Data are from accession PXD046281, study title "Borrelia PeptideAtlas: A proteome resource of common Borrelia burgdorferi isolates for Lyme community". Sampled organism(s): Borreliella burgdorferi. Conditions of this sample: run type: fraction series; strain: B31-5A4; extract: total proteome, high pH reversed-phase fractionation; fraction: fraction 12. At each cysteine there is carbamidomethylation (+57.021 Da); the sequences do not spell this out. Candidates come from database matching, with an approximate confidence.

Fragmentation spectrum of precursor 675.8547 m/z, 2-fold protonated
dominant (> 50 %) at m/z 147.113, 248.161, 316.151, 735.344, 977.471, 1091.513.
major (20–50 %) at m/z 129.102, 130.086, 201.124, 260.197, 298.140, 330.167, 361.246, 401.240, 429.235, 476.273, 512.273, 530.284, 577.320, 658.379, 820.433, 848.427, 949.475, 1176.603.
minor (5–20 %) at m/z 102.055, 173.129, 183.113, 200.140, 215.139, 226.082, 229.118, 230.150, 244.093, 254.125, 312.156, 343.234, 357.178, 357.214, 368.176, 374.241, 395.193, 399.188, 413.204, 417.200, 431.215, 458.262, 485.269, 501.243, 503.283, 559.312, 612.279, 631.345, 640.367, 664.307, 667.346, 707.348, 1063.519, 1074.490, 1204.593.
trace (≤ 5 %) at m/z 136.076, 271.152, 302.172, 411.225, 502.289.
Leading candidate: [+42.0106]-FMSIN[+0.9840]VIENIK
Certainty: 0.98
PTMs: acetylation on the N-terminus and deamidation on N5 | Monoisotopic mass: 1349.6901 Da | Error: +3.5 ppm | Intensity explained: 55% | Backbone bonds with an ion: 5 of 10 | Precursor neutral mass: 1349.695 Da
Ion assignments:
m/z 102.055: immonium E
m/z 129.102: y1-H2O
m/z 130.086: y1-NH3
m/z 147.113: y1
m/z 260.197: y2
m/z 298.140: int. SIN[+0.9840]-H2O
m/z 316.151: int. SIN[+0.9840]
m/z 357.178: int. IEN
m/z 357.214: y3-NH3
m/z 374.241: y3
m/z 485.269: y4-H2O
m/z 503.283: y4
m/z 667.346: p-NH3²⁺
m/z 707.348: a6
m/z 735.344: b6
m/z 820.433: a7
m/z 848.427: b7
m/z 949.475: a8
m/z 977.471: b8
m/z 1063.519: a9
m/z 1074.490: b9-NH3
m/z 1091.513: b9
m/z 1176.603: a10
m/z 1204.593: b10